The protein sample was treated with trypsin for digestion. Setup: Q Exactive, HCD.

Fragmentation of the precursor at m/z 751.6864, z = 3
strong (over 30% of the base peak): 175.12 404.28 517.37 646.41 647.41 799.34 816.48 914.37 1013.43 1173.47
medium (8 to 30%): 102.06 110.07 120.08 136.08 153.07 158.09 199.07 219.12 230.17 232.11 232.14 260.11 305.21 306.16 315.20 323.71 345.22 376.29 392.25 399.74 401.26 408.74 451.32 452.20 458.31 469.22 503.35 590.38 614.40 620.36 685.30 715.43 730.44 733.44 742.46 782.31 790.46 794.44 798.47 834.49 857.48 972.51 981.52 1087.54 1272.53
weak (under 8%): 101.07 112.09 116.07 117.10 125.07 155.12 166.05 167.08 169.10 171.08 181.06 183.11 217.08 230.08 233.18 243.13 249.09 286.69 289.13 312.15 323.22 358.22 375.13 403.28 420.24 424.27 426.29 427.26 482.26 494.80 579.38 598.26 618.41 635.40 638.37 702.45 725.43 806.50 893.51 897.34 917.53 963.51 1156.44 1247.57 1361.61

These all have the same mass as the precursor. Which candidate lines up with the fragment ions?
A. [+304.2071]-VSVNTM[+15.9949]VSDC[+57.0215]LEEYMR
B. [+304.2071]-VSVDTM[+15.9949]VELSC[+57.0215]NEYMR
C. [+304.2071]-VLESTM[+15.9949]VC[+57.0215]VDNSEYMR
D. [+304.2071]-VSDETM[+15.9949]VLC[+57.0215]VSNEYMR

C fits best. b and y ions matched in the spectrum: 6 for A, 6 for B, 16 for C and 6 for D.

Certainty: confident
Peak identities: immonium E 102.06, immonium R-17 112.09, immonium Y 136.08, y1-17 158.09, y1 175.12, internal ES-18 199.07, internal ES 217.08, internal DN 230.08, internal VC[+57.0215]-28 232.11, internal LE 243.13, internal TM[+15.9949] 249.09, internal VC[+57.0215] 260.11, y2-17 289.13, cleaved tag 305.21, y2 306.16, internal C[+57.0215]VD 375.13, a1 376.29, b1 404.28, y3-17 452.20, y3 469.22, b2 517.37, y4 598.26, a3 618.41, b3 646.41, y5 685.30, b4-18 715.43, b4 733.44, y6-17 782.31, y6 799.34, a5 806.50, b5-18 816.48, b5 834.49, y7-17 897.34, y7 914.37, b6-64 917.53, b6-18 963.51, b6 981.52, y8 1013.43, y9-17 1156.44, y9 1173.47, y10 1272.53